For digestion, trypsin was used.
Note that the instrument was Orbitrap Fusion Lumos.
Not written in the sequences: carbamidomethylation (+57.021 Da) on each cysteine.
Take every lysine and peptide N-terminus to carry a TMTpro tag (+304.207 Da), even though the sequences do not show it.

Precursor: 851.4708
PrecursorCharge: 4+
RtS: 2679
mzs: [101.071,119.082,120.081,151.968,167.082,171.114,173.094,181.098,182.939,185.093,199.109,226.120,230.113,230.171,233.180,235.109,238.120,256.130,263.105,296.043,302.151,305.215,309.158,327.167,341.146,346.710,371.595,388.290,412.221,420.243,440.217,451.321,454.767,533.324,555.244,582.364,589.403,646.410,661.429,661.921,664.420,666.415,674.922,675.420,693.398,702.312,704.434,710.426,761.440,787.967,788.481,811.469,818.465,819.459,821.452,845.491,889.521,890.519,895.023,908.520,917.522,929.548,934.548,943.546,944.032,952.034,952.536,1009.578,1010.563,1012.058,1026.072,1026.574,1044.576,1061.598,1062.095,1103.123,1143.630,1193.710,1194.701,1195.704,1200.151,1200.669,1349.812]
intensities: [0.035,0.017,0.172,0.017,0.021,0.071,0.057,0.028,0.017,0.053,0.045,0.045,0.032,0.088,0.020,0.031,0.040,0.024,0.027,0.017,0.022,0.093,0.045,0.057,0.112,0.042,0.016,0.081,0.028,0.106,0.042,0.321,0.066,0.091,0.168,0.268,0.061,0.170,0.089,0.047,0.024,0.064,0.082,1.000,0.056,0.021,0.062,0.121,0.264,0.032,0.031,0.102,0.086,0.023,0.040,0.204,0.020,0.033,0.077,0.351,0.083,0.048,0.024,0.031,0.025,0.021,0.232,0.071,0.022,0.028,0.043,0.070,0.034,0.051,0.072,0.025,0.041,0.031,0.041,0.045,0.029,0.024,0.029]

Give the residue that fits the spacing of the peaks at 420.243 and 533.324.
The step is 113.081; leucine or isoleucine (L/I) has residue mass 113.084 and matches it.

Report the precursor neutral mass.
The value is 3401.854 Da, the product of (m/z − 1.00728) and 4.

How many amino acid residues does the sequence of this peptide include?
23 residues.

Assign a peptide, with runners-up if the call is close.
DLLNGVKPQDVDFATTATPTQMK, probability 90%

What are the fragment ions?
y1 at 451.321 | y2 at 582.364 | y3 at 710.426 | y4 at 811.469 | y5 at 908.520 | y5++ at 454.767 | y6 at 1009.578 | b1 at 420.243 | b2 at 533.324 | b3 at 646.410 | b7++ at 674.922 | b12++ at 952.034 | y3-NH3 at 693.398 | y5-H2O at 890.519 | b7-NH3++ at 666.415 | b12-NH3++ at 943.546 | b15-NH3++ at 1103.123 | internal PTQ-H2O at 309.158 | internal PTQ at 327.167 | internal PQD at 341.146 | internal PQDV at 440.217 | internal PQDVD at 555.244 | internal GVK at 589.403 | internal PQDVDF at 702.312 | Imm-Q at 101.071 | Imm-F at 120.081 | whole tag at 305.215

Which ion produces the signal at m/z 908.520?
m/z 908.520 is y5: the last 5 residues (PTQMK), charge 1+.

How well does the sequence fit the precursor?
Computed m/z 851.4744, giving -4.3 ppm error.

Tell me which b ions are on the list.
b1, b2, b3, b7 and b12.